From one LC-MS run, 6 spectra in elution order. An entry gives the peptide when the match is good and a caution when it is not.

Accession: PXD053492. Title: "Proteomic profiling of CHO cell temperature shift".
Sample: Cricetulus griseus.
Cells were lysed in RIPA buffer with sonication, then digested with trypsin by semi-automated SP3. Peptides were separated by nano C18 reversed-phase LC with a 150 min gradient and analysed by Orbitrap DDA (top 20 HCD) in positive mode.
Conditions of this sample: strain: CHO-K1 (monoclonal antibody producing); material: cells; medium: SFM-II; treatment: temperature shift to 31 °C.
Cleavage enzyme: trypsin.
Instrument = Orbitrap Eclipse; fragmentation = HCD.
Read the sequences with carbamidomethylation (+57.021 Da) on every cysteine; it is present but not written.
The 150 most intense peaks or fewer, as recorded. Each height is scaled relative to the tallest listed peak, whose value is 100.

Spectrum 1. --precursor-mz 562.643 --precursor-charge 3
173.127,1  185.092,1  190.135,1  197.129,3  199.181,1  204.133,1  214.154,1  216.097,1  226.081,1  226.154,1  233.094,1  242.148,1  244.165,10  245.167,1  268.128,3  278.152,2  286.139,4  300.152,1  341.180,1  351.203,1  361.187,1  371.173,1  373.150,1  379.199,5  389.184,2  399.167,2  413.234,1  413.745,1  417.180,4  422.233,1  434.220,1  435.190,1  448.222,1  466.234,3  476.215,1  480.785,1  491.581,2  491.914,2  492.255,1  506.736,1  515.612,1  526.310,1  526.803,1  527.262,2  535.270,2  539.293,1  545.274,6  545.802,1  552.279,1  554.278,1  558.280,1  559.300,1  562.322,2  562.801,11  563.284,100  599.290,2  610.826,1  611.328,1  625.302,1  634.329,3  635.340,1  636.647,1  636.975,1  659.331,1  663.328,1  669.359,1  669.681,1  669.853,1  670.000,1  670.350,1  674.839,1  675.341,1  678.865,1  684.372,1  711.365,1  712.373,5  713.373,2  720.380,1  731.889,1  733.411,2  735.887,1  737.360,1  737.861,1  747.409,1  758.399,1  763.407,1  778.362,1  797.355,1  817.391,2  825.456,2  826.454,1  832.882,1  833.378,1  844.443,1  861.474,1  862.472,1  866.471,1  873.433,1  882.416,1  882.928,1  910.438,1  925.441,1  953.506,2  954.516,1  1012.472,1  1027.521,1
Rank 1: RPNSGSLIQVVTTEGK
Match confidence: confident
Calculated mass: 1684.9108 Da | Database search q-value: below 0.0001 | Precursor neutral mass: 1684.907 Da
Identified fragments:
ion	m/z
y2	204.133
y4	434.220
y5	535.270
y6	634.329
y7	733.411
y8	861.474
b6	599.290
b6(2+)	300.152
b7	712.373
b8	825.456
b8(2+)	413.234
b9	953.506
b10(2+)	526.803
y8-NH3	844.443
y8-H2O(2+)	422.233
b7+i	713.373
b8+i	826.454
y8+i	862.472
b9+i	954.516

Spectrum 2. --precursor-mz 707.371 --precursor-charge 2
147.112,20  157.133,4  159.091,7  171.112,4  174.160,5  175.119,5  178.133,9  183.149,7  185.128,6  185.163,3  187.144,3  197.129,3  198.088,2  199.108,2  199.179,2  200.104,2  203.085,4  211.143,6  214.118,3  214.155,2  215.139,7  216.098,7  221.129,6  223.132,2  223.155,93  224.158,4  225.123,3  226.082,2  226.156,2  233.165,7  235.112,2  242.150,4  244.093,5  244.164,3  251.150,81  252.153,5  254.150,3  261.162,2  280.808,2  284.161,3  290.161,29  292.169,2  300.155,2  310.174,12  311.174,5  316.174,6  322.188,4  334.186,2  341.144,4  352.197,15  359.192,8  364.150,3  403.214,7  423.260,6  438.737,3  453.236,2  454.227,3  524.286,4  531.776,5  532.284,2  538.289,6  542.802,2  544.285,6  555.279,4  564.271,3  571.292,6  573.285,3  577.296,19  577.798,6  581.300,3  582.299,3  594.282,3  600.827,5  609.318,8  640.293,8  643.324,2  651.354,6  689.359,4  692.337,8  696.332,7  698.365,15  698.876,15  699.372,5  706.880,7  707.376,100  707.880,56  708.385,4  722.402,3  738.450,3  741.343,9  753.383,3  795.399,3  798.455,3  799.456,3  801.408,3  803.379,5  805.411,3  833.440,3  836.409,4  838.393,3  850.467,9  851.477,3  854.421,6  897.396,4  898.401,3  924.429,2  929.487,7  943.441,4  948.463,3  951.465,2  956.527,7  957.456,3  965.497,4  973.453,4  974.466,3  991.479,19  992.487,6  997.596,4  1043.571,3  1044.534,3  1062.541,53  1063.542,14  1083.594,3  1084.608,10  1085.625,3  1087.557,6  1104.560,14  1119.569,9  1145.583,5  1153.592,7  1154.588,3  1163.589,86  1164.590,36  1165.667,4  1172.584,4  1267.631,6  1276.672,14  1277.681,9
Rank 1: HITPDQLADLYK
Match confidence: confident
Calculated mass: 1412.7300 Da | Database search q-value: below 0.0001 | Precursor neutral mass: 1412.727 Da
Identified fragments:
ion	m/z
y1	147.112
y2	310.174
y3	423.260
y4	538.289
y5	609.318
y6	722.402
y7	850.467
y8	965.497
y9	1062.541
y9(2+)	531.776
y10	1163.589
y11	1276.672
b2	251.150
b3	352.197
b5	564.271
b6	692.337
b7	805.411
b7(2+)	403.214
b8(2+)	438.737
b9	991.479
b10	1104.560
b11	1267.631
y7-NH3	833.440
y8-NH3	948.463
y9-H2O	1044.534
y10-H2O	1145.583
y10-H2O(2+)	573.285
b3-H2O	334.186
b9-H2O	973.453
b10-NH3	1087.557
a2	223.155
parent-H2O(2+)	698.365
int. LA-CO	157.133
int. TP-CO	171.112
int. LA	185.128
int. IT-CO	187.144
int. IT-H2O	197.129
int. TP	199.108
int. QL-CO	214.155
int. IT	215.139
int. DQ-CO	216.098
int. QL	242.150
int. DQ	244.093
int. LAD	300.155
int. PDQ	341.144
int. PDQL	454.227
int. PDQLAD	640.293
a2+i	224.158
b2+i	252.153
y2+i	311.174
y7+i	851.477
b9+i	992.487
y9+i	1063.542
y10+i	1164.590
y11+i	1277.681

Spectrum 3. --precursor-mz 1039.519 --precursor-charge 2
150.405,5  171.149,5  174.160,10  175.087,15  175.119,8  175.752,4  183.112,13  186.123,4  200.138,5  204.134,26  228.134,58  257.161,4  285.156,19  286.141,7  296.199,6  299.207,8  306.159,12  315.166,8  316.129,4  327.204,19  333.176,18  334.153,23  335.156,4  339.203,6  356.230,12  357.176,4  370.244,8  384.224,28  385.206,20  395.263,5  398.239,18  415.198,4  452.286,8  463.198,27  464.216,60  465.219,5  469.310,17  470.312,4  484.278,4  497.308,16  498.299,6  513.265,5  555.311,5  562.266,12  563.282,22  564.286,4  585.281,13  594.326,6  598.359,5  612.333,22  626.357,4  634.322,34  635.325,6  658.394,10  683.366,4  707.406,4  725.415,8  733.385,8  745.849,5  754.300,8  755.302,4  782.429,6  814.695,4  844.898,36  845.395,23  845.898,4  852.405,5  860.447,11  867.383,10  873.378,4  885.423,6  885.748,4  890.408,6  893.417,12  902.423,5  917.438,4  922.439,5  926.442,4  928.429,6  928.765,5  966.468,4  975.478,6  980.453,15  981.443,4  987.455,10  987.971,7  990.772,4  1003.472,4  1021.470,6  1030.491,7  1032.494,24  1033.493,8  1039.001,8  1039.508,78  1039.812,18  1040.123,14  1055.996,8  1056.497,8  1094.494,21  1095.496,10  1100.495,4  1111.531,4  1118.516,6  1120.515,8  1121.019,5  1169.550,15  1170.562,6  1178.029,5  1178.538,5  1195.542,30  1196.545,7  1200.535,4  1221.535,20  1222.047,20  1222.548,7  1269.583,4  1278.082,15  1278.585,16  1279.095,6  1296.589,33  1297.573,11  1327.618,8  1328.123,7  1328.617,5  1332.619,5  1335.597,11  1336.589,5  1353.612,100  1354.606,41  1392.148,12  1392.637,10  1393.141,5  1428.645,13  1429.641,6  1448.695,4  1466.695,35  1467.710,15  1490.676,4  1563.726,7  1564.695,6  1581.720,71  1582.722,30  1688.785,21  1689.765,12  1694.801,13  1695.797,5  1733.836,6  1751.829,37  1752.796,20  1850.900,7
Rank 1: GAVVGIDLGTTNSCVAVMEGK
Match confidence: probable
Calculated mass: 2077.0184 Da | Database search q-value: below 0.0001 | Precursor neutral mass: 2077.023 Da
Identified fragments:
ion	m/z
y2	204.134
y3	333.176
y4	464.216
y5	563.282
y6	634.322
y7	733.385
y8	893.417
y9	980.453
y10	1094.494
y11	1195.542
y12	1296.589
y13	1353.612
y14	1466.695
y15	1581.720
y16	1694.801
y17	1751.829
y18	1850.900
y19(2+)	975.478
b3	228.134
b4	327.204
b5	384.224
b6	497.308
b7	612.333
b8	725.415
b9	782.429
y2-H2O	186.123
y3-H2O	315.166
y13-H2O	1335.597
y14-H2O	1448.695
y15-H2O	1563.726
y15-NH3	1564.695
y18-NH3(2+)	917.438
y19-H2O(2+)	966.468
b7-H2O	594.326
b8-H2O	707.406
b14-H2O	1327.618
a3	200.138
a4	299.207
a5	356.230
a6	469.310
parent(2+)	1039.508
int. GID	286.141
int. VGID	385.206
y4+i	465.219
a6+i	470.312
y5+i	564.286
y6+i	635.325
y10+i	1095.496
y11+i	1196.545
b14-H2O+i	1328.617
y13-H2O+i	1336.589
y13+i	1354.606
y14+i	1467.710
y15+i	1582.722
y16+i	1695.797
Probably mixed in: FWEVISDEHGIDPTGTYHGDSDLQLER (3+), giving y1 175.119, b2 334.153, b3 463.198, b4 562.266, y7 860.447, y9 1032.494, y10 1169.550, b10 1200.535, y11 1332.619, b12 1428.645, y13 1490.676, y15 1688.785

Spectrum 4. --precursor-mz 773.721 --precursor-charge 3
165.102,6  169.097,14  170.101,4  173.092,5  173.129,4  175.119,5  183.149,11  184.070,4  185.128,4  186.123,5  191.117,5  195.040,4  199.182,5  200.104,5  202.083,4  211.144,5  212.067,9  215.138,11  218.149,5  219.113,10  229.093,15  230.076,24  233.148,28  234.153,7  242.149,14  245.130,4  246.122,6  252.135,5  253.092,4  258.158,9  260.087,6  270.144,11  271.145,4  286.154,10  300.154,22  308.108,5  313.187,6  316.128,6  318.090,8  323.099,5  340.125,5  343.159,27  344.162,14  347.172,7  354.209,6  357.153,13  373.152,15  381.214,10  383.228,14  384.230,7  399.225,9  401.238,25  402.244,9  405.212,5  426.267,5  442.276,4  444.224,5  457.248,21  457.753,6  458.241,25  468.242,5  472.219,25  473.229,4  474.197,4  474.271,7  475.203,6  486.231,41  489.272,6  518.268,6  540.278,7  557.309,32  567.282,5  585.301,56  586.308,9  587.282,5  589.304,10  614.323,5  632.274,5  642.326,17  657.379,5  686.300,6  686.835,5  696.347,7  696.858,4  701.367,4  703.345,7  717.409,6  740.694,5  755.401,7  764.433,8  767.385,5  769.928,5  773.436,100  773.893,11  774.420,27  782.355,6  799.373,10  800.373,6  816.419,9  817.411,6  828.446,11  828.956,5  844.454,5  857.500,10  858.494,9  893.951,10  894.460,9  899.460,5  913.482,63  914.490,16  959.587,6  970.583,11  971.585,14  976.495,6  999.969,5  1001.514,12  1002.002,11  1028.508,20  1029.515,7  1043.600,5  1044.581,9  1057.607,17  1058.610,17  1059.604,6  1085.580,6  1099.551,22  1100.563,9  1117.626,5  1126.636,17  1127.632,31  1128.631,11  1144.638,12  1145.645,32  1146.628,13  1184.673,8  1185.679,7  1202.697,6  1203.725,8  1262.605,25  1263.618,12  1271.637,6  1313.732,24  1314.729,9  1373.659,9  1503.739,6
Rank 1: NNQFQALLQYADPLNAHYAK
Match confidence: confident
Calculated mass: 2318.1444 Da | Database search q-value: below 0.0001 | Precursor neutral mass: 2318.141 Da
Identified fragments:
ion	m/z
y2	218.149
y3	381.214
y4	518.268
y5	589.304
y6	703.345
y7	816.419
y8	913.482
y8(2+)	457.248
y9	1028.508
y10	1099.551
y11	1262.605
y15(2+)	844.454
b2	229.093
b3	357.153
b5	632.274
b13	1503.739
y12-NH3	1373.659
y12-H2O(2+)	686.835
y16-H2O(2+)	899.460
b2-NH3	212.067
b3-NH3	340.125
b6-NH3	686.300
b7-NH3	799.373
int. QAL	313.187
int. FQA	347.172
int. LQY	405.212
int. QALL	426.267
int. PLNAHY	696.347
y8(2+)+i	457.753
b7-NH3+i	800.373
y8+i	914.490
y9+i	1029.515
y10+i	1100.563
y11+i	1263.618

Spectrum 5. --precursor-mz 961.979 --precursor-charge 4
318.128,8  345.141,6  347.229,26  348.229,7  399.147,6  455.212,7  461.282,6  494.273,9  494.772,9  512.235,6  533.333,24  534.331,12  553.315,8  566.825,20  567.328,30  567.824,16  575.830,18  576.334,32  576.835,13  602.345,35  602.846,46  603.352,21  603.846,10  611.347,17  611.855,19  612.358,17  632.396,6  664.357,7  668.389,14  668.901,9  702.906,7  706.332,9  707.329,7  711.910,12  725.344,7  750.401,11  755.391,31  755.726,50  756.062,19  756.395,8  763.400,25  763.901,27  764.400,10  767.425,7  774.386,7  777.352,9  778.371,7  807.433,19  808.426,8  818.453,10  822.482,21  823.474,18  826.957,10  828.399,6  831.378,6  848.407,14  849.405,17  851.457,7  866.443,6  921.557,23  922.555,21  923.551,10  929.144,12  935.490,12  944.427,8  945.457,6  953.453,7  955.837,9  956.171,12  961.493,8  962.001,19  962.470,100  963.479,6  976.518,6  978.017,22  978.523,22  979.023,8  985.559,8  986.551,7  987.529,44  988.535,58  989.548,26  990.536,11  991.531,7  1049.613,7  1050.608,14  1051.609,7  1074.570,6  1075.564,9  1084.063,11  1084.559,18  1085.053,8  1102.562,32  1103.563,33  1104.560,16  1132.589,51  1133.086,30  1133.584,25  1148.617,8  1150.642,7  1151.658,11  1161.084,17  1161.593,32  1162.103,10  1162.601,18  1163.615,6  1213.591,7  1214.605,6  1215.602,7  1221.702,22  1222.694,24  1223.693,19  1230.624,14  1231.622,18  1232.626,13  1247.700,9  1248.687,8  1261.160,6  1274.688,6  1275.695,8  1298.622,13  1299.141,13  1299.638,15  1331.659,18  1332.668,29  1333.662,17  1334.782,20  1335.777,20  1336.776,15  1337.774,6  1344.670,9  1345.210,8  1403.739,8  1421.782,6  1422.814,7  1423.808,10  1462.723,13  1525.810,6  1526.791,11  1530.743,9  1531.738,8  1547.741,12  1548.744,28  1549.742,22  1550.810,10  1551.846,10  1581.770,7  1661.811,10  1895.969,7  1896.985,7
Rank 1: LGLPPGEASSVSGTAEAGPPDPDEPAVLLEAIGPVHQNR
Match confidence: possible
Precursor neutral mass: 3843.887 Da
Identified fragments:
ion	m/z
y6	750.401
y7	807.433
y18(2+)	978.017
y20(2+)	1084.063
y21(2+)	1132.589
y21(3+)	755.391
y22(2+)	1161.084
y22(3+)	774.386
b7	664.357
b18	1581.770
y10-H2O	1102.562
y10-NH3	1103.563
y20-NH3(2+)	1075.564
b11-H2O	990.536
y21(3+)+i	755.726
y21(3+)+2i	756.062
y21(3+)+3i	756.395
y18(2+)+i	978.523
y18(2+)+2i	979.023
y20(2+)+i	1084.559
y20(2+)+2i	1085.053
y10-NH3+i	1104.560
y21(2+)+i	1133.086
y21(2+)+2i	1133.584
y22(2+)+i	1161.593
y22(2+)+2i	1162.103
y22(2+)+3i	1162.601
Probably mixed in: RPLIDQVVQTALSETQDPEEVSVTVK (3+), giving y3 347.229, y6 632.396, b7 822.482, y9 987.529, b9 1049.613, y11 1230.624, y12 1331.659, b12 1334.782, y14 1547.741

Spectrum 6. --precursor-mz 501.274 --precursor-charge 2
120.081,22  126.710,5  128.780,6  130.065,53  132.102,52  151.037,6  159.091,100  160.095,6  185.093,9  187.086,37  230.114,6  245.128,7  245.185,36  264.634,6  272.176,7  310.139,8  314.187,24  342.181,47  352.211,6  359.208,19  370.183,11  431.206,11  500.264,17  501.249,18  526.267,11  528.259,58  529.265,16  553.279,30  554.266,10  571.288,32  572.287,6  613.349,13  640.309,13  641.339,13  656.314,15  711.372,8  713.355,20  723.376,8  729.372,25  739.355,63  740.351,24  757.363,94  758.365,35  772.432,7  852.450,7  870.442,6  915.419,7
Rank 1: M[+15.9949]PLNVADLI
Match confidence: probable
Calculated mass: 1000.5263 Da | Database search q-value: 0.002 | Precursor neutral mass: 1000.533 Da
Identified fragments:
ion	m/z
y1	132.102
y2	245.185
b5	571.288
b7	757.363
b8	870.442
b5-H2O	553.279
b5-NH3	554.266
b7-H2O	739.355
b5+i	572.287
b7+i	758.365